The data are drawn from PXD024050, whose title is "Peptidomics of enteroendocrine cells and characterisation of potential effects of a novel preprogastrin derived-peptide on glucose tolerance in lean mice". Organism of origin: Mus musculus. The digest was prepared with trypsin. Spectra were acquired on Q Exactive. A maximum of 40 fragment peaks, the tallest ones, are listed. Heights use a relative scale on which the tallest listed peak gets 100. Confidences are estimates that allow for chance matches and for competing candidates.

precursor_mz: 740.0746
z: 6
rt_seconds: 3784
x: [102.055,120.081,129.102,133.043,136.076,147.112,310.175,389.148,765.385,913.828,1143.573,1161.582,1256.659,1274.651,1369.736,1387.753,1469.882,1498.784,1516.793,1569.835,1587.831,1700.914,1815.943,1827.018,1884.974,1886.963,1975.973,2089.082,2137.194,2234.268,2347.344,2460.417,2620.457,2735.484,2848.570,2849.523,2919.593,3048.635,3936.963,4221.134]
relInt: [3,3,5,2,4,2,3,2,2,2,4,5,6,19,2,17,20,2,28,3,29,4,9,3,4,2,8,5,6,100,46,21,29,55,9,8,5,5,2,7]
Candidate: VTRKDGSASGTTLLEALDC(+57.02)ILPPTRPTDKPLRLPLQDVYK
Confidence: 0.90
PTMs: carbamidomethylation on C19
Formula: C195H328N54O61S
Theoretical neutral mass: 4434.3945 Da
Precursor error: +2.1 ppm
Intensity explained: 87%
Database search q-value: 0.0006
Taxon: Mus musculus
Measured neutral mass: 4434.404 Da
Stretches of unproven order: V1-T12, P23-D28, K29-V38
Annotation: imm E 102.06 | y1-H2O 129.10 | imm C(cam) 133.04 | imm Y 136.08 | y1 147.11 | y2 310.18 | internal LDC(+57.02) 389.15 | b12-H2O 1143.57 | b12 1161.58 | b13-H2O 1256.66 | b14-H2O 1369.74 | b14 1387.75 | y12 1469.88 | b15-H2O 1498.78 | b15 1516.79 | b16 1587.83 | b17 1700.91 | b18 1815.94 | b19 1975.97 | y18 2137.19 | y19 2234.27 | y20 2347.34 | y21 2460.42 | y22 2620.46 | y23 2735.48 | y24 2848.57 | y25 2919.59 | y26 3048.64